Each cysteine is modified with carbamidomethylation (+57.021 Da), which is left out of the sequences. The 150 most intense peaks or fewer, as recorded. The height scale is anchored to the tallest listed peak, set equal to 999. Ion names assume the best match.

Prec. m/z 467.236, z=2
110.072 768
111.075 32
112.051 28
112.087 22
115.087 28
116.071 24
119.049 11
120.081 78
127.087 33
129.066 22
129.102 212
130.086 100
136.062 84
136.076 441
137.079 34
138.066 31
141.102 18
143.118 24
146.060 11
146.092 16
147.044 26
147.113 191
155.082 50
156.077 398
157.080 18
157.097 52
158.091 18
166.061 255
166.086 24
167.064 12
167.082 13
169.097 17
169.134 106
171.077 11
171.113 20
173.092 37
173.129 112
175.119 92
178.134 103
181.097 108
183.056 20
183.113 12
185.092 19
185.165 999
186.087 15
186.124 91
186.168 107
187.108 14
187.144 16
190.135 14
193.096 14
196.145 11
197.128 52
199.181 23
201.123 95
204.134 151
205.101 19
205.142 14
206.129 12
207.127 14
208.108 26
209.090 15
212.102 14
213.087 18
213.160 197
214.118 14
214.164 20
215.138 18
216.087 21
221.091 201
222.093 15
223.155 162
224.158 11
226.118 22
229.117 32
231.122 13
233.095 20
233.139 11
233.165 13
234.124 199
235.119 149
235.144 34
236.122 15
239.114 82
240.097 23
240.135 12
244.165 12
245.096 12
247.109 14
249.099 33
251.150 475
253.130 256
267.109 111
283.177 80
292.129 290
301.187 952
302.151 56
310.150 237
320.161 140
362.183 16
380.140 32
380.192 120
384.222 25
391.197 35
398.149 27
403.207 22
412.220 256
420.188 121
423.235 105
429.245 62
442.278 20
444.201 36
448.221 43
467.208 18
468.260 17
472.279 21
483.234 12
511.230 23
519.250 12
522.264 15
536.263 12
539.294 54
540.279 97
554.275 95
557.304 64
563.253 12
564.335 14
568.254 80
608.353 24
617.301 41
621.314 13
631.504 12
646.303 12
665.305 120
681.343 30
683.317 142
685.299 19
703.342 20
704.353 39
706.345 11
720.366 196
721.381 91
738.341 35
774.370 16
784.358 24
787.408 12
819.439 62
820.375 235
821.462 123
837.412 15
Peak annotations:
156.077 → y1 +H
253.130 → y2 +P
310.150 → y3 +G
423.235 → y4 +L
554.275 → y5 +M
683.317 → y6 +E
820.375 → y7 +H
251.150 → b2 +LH
380.192 → b3 +E
511.230 → b4 +M
681.343 → b6 +LG
138.066 → y1-H2O
235.119 → y2-H2O
665.305 → y6-H2O
233.139 → b2-H2O
362.183 → b3-H2O
223.155 → a2
302.151 → int MLG
380.140 → int HEM-H2O
398.149 → int HEM
110.072 → imm H
111.075 → imm H M+1
157.080 → y1 M+1
224.158 → a2 M+1
236.122 → y2-H2O M+1
Plausible peptides:
#1 LHEMLGPH (prob. 0.99)
Elemental formula: C41H64N12O11S
Share of listed intensity explained: 29%
Measured neutral mass: 932.457 Da
Residues the ladder does not order: none

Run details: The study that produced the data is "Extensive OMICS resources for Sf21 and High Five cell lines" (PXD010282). Species in the dataset: Spodoptera frugiperda and Trichoplusia ni. Sample details: strain: Sf21; material: cells; extract: tryptic peptides, high pH reversed-phase prefractionated; method: MaxQuant Andromeda peak list, HCD FTMS. The proteins had been digested by trypsin. Multiply charged fragments may be listed at their singly charged m/z, since the data were charge-deconvoluted.